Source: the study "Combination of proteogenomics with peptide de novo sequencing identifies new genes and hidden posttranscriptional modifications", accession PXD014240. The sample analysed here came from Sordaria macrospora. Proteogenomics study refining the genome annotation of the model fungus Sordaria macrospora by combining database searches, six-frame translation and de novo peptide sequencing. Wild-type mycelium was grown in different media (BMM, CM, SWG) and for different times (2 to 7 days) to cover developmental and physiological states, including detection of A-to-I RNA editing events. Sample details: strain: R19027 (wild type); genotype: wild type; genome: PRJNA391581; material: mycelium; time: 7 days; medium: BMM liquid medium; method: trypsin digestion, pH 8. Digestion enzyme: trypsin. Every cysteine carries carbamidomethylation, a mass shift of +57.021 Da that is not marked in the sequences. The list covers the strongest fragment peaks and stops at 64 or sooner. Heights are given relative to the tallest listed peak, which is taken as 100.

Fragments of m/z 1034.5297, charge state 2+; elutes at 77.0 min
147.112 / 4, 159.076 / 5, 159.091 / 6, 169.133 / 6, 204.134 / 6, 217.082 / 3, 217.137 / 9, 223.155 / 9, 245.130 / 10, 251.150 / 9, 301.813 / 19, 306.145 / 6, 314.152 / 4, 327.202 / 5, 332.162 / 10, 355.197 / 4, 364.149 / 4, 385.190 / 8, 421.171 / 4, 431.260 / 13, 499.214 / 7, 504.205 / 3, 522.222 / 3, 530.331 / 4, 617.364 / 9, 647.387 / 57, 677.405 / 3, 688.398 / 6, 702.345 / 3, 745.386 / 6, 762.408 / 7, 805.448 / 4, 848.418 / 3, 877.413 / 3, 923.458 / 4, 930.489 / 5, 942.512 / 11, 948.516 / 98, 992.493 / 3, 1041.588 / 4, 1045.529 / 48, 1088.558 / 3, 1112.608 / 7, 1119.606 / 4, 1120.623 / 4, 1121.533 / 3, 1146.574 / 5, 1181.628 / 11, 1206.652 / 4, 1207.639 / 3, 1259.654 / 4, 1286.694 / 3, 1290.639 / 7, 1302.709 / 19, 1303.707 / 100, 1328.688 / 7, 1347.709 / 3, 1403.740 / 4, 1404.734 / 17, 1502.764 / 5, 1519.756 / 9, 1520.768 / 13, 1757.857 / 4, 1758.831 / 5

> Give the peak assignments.
- 147.112: y1
- 204.134: y2
- 217.137: a2
- 245.130: b2
- 306.145: int SAF
- 314.152: b3-H2O
- 327.202: int VNL
- 332.162: b3
- 355.197: int PSGI
- 364.149: int FDT
- 385.190: b4-H2O
- 421.171: int SAFD
- 431.260: y4
- 530.331: y5
- 617.364: y6
- 688.398: y7
- 930.489: y9-H2O
- 948.516: y9
- 1302.709: y13
- 1403.740: y14

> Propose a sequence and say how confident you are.
LMSAFDTPSGIPYASVNLGK 99%

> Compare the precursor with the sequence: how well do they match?
Referenced to the computed m/z of 1034.5246, the error is +4.9 ppm.

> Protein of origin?
alpha-1,2-Mannosidase (SMACR_04842, A0A8S8ZWF8), residues 427 to 446.

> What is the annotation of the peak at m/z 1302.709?
m/z 1302.709 is y13: the last 13 residues (PSGIPYASVNLGK), charge 1+.